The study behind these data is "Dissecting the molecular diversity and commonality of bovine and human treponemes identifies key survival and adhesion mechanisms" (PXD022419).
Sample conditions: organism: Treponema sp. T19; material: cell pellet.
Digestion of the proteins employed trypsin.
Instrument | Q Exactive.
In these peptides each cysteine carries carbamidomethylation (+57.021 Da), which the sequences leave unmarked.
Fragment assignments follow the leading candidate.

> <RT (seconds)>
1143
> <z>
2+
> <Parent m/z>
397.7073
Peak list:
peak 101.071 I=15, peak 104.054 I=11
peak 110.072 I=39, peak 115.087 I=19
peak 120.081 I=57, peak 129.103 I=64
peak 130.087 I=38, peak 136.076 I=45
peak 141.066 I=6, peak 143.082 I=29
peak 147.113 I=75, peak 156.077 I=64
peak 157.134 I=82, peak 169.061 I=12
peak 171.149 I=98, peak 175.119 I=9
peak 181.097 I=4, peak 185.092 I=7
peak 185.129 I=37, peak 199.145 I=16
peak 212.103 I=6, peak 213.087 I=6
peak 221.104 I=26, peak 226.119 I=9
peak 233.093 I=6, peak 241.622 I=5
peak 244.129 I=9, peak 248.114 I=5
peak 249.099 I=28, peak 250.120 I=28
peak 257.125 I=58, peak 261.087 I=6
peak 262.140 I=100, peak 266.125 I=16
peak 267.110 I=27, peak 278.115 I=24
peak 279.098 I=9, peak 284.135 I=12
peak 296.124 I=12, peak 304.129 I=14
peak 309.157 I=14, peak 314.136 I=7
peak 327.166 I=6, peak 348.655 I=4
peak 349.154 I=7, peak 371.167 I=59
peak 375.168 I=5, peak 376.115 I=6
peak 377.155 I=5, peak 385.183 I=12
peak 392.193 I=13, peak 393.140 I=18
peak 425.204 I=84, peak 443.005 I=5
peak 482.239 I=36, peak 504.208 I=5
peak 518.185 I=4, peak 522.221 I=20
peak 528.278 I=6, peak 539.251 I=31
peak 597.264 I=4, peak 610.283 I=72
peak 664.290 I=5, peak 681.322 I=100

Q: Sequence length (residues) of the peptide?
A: Length: 7 residues.

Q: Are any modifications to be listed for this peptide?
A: No reportable modification.

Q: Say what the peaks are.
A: 115.09 [int AA-CO], 129.10 [y1-H2O], 130.09 [y1-NH3], 136.08 [imm. Y], 143.08 [int AA], 147.11 [y1], 157.13 [a2], 185.13 [b2], 244.13 [y2-H2O], 250.12 [int NY-CO], 257.13 [int AAN], 262.14 [y2], 278.12 [int NY], 279.10 [int YD], 349.15 [int ANY], 393.14 [int NYD], 425.20 [y3], 522.22 [y4-NH3], 539.25 [y4], 610.28 [y5], 664.29 [y6-NH3], 681.32 [y6]

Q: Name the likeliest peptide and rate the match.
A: IAANYDK (prob. 99%)

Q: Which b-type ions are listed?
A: b2.

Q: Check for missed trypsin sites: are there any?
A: No.

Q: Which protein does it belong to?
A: 3-hydroxybutyryl-CoA dehydrogenase (HMPREF9195_00258, A0AA87TFI9, Treponema medium), residues 44 to 50.